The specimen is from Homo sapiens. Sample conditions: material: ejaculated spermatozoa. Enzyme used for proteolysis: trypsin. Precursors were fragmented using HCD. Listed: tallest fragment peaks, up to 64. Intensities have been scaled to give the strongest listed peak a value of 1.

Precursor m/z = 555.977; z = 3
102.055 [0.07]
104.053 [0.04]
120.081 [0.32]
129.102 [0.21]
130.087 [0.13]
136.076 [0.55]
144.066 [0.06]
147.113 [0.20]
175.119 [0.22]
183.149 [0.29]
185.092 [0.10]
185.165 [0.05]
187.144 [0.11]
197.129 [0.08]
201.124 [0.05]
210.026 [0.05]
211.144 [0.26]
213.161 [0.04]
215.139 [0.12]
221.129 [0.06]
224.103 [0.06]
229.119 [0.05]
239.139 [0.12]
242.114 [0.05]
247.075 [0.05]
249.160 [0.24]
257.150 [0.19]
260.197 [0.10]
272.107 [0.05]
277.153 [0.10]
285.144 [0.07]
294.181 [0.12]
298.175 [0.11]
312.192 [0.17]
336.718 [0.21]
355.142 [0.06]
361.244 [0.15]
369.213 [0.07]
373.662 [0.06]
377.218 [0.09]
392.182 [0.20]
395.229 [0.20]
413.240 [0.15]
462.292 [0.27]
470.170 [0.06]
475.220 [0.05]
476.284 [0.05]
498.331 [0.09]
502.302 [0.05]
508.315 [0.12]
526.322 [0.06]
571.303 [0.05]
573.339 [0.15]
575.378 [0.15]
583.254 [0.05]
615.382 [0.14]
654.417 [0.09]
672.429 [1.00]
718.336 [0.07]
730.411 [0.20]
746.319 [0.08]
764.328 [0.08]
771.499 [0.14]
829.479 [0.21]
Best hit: YLDMGTTLVPLTTLK
Confidence: 0.99
Modifications: none | Formula: C76H128N16O23S | Share of listed intensity explained: 62% | Bonds covered: 9 of 14
Annotation: 104.053 = immonium M, 129.102 = y1-H2O, 130.087 = y1-NH3, 136.076 = immonium Y, 147.113 = y1, 183.149 = int(PL-CO), 185.165 = int(LV-CO), 187.144 = int(TL-CO), 197.129 = int(VP), 201.124 = int(LD-CO), 211.144 = int(PL), 213.161 = int(LV), 215.139 = int(TL), 229.119 = int(LD), 247.075 = int(DM), 249.160 = a2, 260.197 = y2, 277.153 = b2, 294.181 = int(PLT-H2O), 312.192 = int(PLT), 336.718 = y6^2, 361.244 = y3, 392.182 = b3, 413.240 = int(PLTT), 462.292 = y4, 526.322 = int(PLTTL), 575.378 = y5, 654.417 = y6-H2O, 672.429 = y6, 764.328 = b7-H2O, 771.499 = y7